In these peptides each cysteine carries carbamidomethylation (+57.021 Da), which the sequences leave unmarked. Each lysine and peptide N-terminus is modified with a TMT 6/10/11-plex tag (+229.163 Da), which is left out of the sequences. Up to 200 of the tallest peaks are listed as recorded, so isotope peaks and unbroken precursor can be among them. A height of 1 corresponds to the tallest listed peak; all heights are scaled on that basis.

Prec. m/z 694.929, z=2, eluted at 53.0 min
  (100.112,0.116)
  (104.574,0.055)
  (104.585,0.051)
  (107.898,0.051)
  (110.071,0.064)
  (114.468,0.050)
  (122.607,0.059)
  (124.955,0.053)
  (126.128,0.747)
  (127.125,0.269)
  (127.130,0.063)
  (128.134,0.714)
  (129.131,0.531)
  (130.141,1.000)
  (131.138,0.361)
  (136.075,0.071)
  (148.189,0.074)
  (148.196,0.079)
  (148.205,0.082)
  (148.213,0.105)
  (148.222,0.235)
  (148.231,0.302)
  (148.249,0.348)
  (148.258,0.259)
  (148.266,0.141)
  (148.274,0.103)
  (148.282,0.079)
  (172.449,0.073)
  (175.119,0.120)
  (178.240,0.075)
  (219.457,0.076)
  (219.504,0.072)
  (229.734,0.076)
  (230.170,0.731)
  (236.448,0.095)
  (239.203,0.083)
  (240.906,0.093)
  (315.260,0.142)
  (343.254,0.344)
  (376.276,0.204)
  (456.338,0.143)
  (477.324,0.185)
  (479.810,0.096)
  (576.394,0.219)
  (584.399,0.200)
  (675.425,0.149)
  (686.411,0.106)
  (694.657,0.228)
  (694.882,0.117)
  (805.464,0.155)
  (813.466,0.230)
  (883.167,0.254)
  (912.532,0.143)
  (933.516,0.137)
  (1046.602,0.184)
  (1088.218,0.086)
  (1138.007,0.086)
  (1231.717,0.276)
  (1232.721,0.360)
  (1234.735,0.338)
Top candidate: LIQNDVTK
Match probability: 0.99
Mods: only the fixed ones | Chemical formula: C56[13C]8H111N13[15N]2O18 | Calculated monoisotopic mass: 1387.8441 Da | Cleavages seen: 6 of 7 | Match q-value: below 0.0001 | Residues the ladder does not order: N4-D5
Peak assignments:
126.128 → reporter ion
127.125 → reporter ion
127.130 → reporter ion
128.134 → reporter ion
129.131 → reporter ion
130.141 → reporter ion
131.138 → reporter ion
230.170 → whole tag
315.260 → a1+
343.254 → b1+
376.276 → y1+
456.338 → b2+
477.324 → y2+
576.394 → y3+
584.399 → b3+
686.411 → precursor-NH3++
805.464 → y5+
813.466 → b5+
912.532 → b6+
933.516 → y6+
1046.602 → y7+

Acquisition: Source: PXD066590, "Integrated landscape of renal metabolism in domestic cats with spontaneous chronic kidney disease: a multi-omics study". Organism of origin: Felis catus. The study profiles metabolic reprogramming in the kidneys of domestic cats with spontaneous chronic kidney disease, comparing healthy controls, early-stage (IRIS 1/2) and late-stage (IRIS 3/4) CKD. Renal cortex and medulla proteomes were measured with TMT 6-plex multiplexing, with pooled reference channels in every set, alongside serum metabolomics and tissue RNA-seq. Conditions of this sample: material: kidney medulla. The peptides come from proteins digested with trypsin. The measurements were made on Orbitrap Fusion Lumos.